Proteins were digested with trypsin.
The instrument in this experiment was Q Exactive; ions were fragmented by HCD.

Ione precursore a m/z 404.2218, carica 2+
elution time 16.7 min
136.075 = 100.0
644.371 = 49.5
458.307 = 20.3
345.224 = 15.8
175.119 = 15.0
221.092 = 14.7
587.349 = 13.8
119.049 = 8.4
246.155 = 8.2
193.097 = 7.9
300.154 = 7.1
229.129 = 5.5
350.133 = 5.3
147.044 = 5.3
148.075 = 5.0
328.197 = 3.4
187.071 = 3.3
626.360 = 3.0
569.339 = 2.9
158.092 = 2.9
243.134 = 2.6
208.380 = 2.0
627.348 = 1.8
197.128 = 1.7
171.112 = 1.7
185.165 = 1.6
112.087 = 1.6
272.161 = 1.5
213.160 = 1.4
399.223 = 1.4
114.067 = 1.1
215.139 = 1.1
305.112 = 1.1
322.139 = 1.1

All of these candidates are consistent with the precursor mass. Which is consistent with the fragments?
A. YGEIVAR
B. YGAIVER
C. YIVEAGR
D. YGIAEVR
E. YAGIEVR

Answer A: YGEIVAR. Series b and y, matched ions: 8 for A, 4 for B, 2 for C, 4 for D and 2 for E.

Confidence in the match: 99%
Fragment assignments:
imm R-17	112.09
imm Y	136.08
y1-17	158.09
internal VA	171.11
y1	175.12
internal IV-28	185.17
internal GE	187.07
a2	193.10
internal IV	213.16
internal EI-28	215.14
b2	221.09
y2-17	229.13
internal EI	243.13
y2	246.16
internal GEI	300.15
a3	322.14
y3-17	328.20
y3	345.22
b3	350.13
internal GEIV	399.22
y4	458.31
y5-18	569.34
y5	587.35
y6-18	626.36
y6-17	627.35
y6	644.37